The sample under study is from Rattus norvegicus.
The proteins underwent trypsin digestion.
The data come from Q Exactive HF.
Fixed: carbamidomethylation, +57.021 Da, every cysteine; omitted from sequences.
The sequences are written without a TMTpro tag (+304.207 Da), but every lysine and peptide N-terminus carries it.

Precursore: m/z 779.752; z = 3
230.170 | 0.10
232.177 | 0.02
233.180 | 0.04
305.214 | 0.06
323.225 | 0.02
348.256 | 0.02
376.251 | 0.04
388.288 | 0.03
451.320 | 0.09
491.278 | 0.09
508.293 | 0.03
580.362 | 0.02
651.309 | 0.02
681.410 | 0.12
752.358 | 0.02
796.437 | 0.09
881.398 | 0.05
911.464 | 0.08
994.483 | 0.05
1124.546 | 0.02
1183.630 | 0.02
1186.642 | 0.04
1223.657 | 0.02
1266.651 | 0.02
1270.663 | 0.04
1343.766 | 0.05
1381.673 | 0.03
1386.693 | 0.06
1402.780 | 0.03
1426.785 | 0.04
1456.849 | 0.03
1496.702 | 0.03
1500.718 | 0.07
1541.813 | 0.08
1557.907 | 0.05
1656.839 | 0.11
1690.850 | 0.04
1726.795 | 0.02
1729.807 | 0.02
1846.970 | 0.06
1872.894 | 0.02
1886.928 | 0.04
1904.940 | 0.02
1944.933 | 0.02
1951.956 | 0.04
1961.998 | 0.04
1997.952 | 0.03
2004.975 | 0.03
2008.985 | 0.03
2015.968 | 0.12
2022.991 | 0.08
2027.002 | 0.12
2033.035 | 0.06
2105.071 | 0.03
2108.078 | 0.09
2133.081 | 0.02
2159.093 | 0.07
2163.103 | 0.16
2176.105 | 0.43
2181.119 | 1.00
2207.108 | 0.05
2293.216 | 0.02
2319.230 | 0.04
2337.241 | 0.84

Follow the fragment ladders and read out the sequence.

For the precursor at m/z 779.752 in charge state 3+, the neutral mass is 2336.234 Da.

From a start of water plus a proton (19.018), the y ions read from the C-terminal end:
y1 451.320: +432.302 = K(+304.21)
y2 580.362: +129.042 = E
y3 681.410: +101.048 = T
y4 796.437: +115.027 = D
y5 911.464: +115.027 = D
y6 1343.766: +432.302 = K(+304.21)
y7 1456.849: +113.083 = L/I
y8 1557.907: +101.058 = T
y10 1846.970: +289.063 = maybe C(+57.02) + E; order not shown
y11 1961.998: +115.028 = D
From the final y ion to the full peptide (MH+): 375.24 = A with the terminal +304.21

b series, N-terminal end first, starting from the mass of a proton (1.007):
b1 376.251: +375.244 = A with the terminal +304.21
b2 491.278: +115.027 = D
b3 651.309: +160.031 = C(+57.02)
b5 881.398: +230.089 = maybe E + T, or M + V; order not shown
b6 994.483: +113.085 = L/I
b7 1426.785: +432.302 = K(+304.21)
b8 1541.813: +115.028 = D
b9 1656.839: +115.026 = D
b11 1886.928: +230.089 = maybe E + T, or M + V; order not shown
Mass difference, last b ion to MH+ minus H2O: 432.30 = K(+304.21)

b 651.309 plus y 1557.907 differs from the neutral mass plus two protons by 129.03 = E

The peptide comes out as ADCETLKDDTEK, calculated mass 2336.235 Da. Caveat: nothing in these steps tells L from I.

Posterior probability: 99%
Ion assignments: 305.214 = intact tag; 348.256 = a1; 376.251 = b1; 451.320 = y1; 491.278 = b2; 580.362 = y2; 651.309 = b3; 681.410 = y3; 796.437 = y4; 881.398 = b5; 911.464 = y5; 994.483 = b6; 1343.766 = y6; 1426.785 = b7; 1456.849 = y7; 1541.813 = b8; 1557.907 = y8; 1656.839 = b9; 1846.970 = y10; 1886.928 = b11; 1961.998 = y11; 2337.241 = prec